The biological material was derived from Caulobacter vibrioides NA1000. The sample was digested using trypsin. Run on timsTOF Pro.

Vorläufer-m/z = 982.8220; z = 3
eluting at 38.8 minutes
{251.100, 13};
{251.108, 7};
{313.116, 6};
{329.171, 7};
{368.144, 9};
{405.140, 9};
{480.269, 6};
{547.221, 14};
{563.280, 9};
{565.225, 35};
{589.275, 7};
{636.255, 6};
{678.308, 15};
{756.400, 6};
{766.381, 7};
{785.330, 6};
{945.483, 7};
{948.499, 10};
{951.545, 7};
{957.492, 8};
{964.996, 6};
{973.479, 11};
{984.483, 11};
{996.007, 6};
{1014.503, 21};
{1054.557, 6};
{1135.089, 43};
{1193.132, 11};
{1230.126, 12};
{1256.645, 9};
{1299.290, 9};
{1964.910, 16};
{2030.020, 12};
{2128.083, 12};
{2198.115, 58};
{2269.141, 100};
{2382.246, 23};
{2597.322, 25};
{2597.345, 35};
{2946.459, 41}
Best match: DYASGAIAAVDARPLQLGYSGEGVC(cam)LHR [60%]; else other [40%]
Fragment matches:
589.275 → y(10)^2
1014.503 → y(18)^2
2198.115 → y(20)
2269.141 → y(21)
1135.089 → y(21)^2
2382.246 → y(22)
2597.322 → y(25)
565.225 → b(6)
678.308 → b(7)
547.221 → b(6)-18
251.100 → a(2)
2946.459 → parent